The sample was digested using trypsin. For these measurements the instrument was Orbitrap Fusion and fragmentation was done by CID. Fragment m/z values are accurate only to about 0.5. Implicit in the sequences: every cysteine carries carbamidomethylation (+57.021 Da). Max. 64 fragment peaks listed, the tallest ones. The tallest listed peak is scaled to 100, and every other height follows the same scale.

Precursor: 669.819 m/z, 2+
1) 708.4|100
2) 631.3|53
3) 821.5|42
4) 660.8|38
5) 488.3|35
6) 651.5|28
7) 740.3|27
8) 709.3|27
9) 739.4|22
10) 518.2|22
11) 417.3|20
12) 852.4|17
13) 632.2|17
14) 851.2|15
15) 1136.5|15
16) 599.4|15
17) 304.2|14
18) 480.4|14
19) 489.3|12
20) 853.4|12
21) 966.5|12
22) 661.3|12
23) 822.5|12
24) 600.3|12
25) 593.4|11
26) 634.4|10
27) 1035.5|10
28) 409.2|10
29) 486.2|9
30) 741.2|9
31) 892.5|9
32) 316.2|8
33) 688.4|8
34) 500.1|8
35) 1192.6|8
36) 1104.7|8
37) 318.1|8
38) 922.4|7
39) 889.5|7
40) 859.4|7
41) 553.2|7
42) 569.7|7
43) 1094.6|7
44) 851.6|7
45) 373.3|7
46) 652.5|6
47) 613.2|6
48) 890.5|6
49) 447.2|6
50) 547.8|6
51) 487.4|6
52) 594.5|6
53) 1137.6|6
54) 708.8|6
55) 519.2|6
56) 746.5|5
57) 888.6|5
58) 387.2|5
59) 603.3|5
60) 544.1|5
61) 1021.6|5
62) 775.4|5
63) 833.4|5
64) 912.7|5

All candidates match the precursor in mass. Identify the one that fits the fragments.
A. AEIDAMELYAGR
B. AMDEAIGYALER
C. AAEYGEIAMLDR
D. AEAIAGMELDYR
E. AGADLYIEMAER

Which one? B, AMDEAIGYALER.

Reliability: 0.99
What each peak is:
304.2 y(2)
417.3 y(3)
488.3 y(4)
651.5 y(5)
708.4 y(6)
821.5 y(7)
892.5 y(8)
1021.6 y(9)
1136.5 y(10)
318.1 b(3)
447.2 b(4)
518.2 b(5)
631.3 b(6)
688.4 b(7)
922.4 b(9)
1035.5 b(10)
500.1 b(5)-H2O
613.2 b(6)-H2O
833.4 b(8)-H2O
603.3 a(6)
634.4 y(11)^2 or y(5)-NH3
660.8 precursor-H2O^2
489.3 y(4) iso1
519.2 b(5) iso1
632.2 b(6) iso1
652.5 y(5) iso1
822.5 y(7) iso1
1137.6 y(10) iso1